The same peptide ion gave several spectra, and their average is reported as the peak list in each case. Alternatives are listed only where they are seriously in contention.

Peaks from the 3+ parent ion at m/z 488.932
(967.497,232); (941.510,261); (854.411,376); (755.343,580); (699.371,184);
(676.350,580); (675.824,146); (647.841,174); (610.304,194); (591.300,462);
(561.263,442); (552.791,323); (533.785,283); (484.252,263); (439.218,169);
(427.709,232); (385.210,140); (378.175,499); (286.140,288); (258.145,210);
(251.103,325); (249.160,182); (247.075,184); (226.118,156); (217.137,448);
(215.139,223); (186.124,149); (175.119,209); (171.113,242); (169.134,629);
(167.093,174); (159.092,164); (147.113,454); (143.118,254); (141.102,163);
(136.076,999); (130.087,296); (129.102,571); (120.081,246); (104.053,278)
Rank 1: LGLDVLVH[Carbamidomethyl]GEAER
Probability correct: 98%
Modified residues: carbamidomethylation on H8
Elemental formula: C63H105N19O21
Calculated monoisotopic mass: 1463.7732 Da
Intensity explained: 42%
Backbone bonds with an ion: 9 of 12
From protein: 5-methyltetrahydropteroyltriglutamate--homocysteine methyltransferase (metE, P25665)
Fragment ions: [(143.118, "a2"), (171.113, "b2"), (175.119, "y1"), (286.140, "int. GLD"), (378.175, "y6++"), (385.210, "int. GLDV"), (427.709, "y7++"), (484.252, "y8++"), (533.785, "y9++"), (561.263, "y5"), (591.300, "y10++"), (647.841, "y11++"), (676.350, "y12++"), (755.343, "y6"), (854.411, "y7"), (967.497, "y8")]

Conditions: The specimen is from Escherichia coli. Dissociation method: HCD.